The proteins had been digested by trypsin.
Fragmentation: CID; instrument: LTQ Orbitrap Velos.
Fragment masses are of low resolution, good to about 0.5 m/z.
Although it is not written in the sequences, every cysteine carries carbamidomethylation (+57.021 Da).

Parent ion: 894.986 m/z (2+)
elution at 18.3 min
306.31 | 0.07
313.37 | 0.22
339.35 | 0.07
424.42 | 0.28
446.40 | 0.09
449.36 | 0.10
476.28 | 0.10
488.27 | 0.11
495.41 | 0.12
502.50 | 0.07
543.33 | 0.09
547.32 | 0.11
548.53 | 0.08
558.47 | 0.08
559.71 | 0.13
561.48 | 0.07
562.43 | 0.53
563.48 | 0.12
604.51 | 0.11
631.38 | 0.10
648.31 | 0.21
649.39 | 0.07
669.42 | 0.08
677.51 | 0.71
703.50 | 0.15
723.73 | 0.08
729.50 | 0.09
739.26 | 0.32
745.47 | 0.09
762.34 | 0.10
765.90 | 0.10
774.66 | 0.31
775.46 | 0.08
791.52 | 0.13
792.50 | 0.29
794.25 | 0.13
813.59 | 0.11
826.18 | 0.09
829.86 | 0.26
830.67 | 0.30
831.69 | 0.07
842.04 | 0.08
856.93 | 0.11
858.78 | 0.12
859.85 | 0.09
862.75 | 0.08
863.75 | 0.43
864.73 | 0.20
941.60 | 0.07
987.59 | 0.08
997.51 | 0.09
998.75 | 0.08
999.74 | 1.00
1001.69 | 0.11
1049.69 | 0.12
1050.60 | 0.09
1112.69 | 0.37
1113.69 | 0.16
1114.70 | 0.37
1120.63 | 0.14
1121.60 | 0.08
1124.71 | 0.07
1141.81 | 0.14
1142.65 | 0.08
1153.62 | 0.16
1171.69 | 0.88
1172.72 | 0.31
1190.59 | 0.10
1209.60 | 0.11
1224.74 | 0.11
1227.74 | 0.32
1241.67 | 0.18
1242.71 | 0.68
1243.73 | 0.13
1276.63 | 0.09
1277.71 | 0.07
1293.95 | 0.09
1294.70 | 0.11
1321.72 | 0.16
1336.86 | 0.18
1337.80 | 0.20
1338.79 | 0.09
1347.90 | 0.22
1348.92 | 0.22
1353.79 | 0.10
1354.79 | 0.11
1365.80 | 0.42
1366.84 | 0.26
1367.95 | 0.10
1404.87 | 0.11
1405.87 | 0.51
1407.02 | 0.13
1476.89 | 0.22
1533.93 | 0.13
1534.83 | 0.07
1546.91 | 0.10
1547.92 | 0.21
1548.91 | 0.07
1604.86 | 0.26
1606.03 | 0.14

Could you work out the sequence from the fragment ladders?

A precursor at m/z 894.986 with charge 2+ means a neutral mass of 1787.957 Da.

Take water plus a proton (19.018) as the start and read the y series from the C-terminus:
y? 449.36: +430.34 = an unresolved gap
y? 562.43: +113.07 = L/I
y? 677.51: +115.08 = D
y? 792.50: +114.99 = D
y? 863.75: +71.25 = A
y? 999.74: +135.99 = an unresolved gap
y? 1114.70: +114.96 = D
y? 1171.69: +56.99 = G
y? 1242.71: +71.02 = A
y? 1405.87: +163.16 = Y
y? 1476.89: +71.02 = A
y? 1547.92: +71.03 = A
Spacing between the final y ion and MH+: 241.04 = a gap that may be K/Q + L/I (this step gives no order)

b-ion series, N-terminus onward, starting at 1.007 (a proton):
b? 313.37: +312.36 = maybe R + R
b? 547.32: +233.95 = a gap that may be A + Y, or F + S, or H + P, or M(+15.99) + S (this step gives no order)
b? 997.51: +450.19 = an unresolved gap
b? 1112.69: +115.18 = D
b? 1227.74: +115.05 = D
b? 1604.86: +377.12 = an unresolved gap
How far from the last b ion to MH+ minus water? 166.09 = an unresolved gap

The complement of y 449.36 lies 264.25 from b 1604.86: a gap that may be T + Y (this step gives no order)

What the steps support is [241.04]AAYAGD[135.99]ADDL[264.25][166.09]; they leave the rest open. Any L could be I.

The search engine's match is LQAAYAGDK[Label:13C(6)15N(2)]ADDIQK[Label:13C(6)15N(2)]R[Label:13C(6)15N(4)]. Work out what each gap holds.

LQ accounts for the 241.04 gap (calc. 241.143).
K[Label:13C(6)15N(2)] accounts for the 135.99 gap (calc. 136.109).
QK[Label:13C(6)15N(2)] accounts for the 264.25 gap (calc. 264.168).
R[Label:13C(6)15N(4)] accounts for the 166.09 gap (calc. 166.109).
Whole peptide: calculated 1787.938 Da, measured 1787.957.

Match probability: 99%
Marked peaks:
* 999.74 = y8
* 1171.69 = y10
* 677.51 = y5
* 1242.71 = y11
* 562.43 = y4
* 1405.87 = y12
* 863.75 = y7
* 1114.70 = y9
* 1112.69 = b11
* 739.26 = y13(2+)
* 1227.74 = b12
* 774.66 = y14(2+)
* 1172.72 = y10 iso1
* 792.50 = y6
* 1604.86 = b15
* 313.37 = b3
* 1476.89 = y13
* 1547.92 = y14
* 864.73 = y7 iso1
* 1113.69 = b11 iso1
* 703.50 = y12(2+)
* 1606.03 = b15 iso1
* 1243.73 = y11 iso1
* 1407.02 = y12 iso1
* 563.48 = y4 iso1
* 547.32 = b5
* 1224.74 = y11-H2O
* 1209.60 = b12-H2O
* 449.36 = y3
* 997.51 = b10
* 1548.91 = y14 iso1